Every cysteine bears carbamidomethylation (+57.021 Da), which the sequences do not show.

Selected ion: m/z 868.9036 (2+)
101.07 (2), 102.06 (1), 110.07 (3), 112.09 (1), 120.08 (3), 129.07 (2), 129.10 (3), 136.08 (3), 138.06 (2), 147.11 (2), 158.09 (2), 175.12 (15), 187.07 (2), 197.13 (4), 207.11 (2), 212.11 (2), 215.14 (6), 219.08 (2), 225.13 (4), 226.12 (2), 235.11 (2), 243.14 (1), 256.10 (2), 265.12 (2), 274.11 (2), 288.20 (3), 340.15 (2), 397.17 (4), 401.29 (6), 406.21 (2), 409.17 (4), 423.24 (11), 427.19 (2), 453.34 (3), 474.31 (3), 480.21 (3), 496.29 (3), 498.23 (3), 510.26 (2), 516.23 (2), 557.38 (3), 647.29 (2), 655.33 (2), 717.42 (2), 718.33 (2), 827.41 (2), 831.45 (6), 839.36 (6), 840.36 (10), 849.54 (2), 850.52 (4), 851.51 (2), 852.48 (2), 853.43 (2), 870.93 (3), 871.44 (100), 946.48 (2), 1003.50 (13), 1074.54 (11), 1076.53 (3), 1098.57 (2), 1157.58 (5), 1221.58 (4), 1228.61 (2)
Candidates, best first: {"ELDSAM(+15.99)AGDNCGVLLR": 0.99}
Modifications: oxidation on M6 | Error: +3.3 ppm | Bonds covered: 11 of 15 | Protein match: Elongation factor Tu (TUF1, Q5ABC3) | Protein's organism: Candida albicans | Measured neutral mass: 1735.793 Da
Peaks accounted for: 175.12 = y1 | 1003.50 = y9 | 1074.54 = y10 | 215.14 = a2 | 401.29 = y3 | 831.45 = y7 | 1157.58 = y11-CH4SO | 1221.58 = y11 | 225.13 = b2-H2O | 498.23 = b5-H2O | 557.38 = y5 | 288.20 = y2 | 256.10 = int. DSA-H2O | 340.15 = b3-H2O | 946.48 = y8 | 158.09 = y1-NH3 | 427.19 = b4-H2O | 274.11 = int. DSA | 516.23 = b5 | 717.42 = y6 | 243.14 = b2 | 112.09 = immonium R-NH3 | 102.06 = a1

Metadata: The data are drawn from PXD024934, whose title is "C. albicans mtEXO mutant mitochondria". Organism(s): Candida albicans. The sample: material: isolated mitochondria; extract: FASP trypsin digest. Protease used: trypsin. Measured on LTQ Orbitrap Elite (HCD).